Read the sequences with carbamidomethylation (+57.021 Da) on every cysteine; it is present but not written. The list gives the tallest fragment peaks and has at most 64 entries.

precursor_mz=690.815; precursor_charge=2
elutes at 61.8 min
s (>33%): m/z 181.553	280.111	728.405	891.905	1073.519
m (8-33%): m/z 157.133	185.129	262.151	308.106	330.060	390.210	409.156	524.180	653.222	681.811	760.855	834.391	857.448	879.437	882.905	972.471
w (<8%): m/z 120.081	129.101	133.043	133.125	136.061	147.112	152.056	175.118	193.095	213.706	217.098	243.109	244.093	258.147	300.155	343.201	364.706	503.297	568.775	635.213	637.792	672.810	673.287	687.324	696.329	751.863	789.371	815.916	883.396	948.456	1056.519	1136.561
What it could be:
* CFTDEPQLQSR 0.99
Modified residues: only the fixed ones
Elemental formula: C57H89N17O21S
Share of listed intensity explained: 47%
Bonds covered: 8 of 10
Precursor neutral mass: 1379.615 Da
Order taken from the database: C1-F2, P6-Q7
Matched peaks:
| m/z | ion |
|---|---|
| 175.118 | y1 |
| 262.151 | y2 |
| 390.210 | y3 |
| 503.297 | y4 |
| 728.405 | y6 |
| 364.706 | y6^2 |
| 857.448 | y7 |
| 972.471 | y8 |
| 1073.519 | y9 |
| 308.106 | b2 |
| 409.156 | b3 |
| 524.180 | b4 |
| 653.222 | b5 |
| 635.213 | b5-18 |
| 133.043 | a1 |
| 280.111 | a2 |
| 681.811 | precursor-18^2 |
| 120.081 | imm. F |

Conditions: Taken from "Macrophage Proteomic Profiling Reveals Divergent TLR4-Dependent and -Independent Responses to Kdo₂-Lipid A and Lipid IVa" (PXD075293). The sample comes from Mus musculus. Recorded for this sample: strain: immortalized bone-marrow-derived macrophages (iBMDM); material: cells; genotype: wild type; treatment: Pam3CSK4 priming then transfected Kdo2-lipid A (double stimulation); time: 6 h priming then 24 h transfection. Cleaved with trypsin. Acquisition: HCD on LTQ Orbitrap Elite.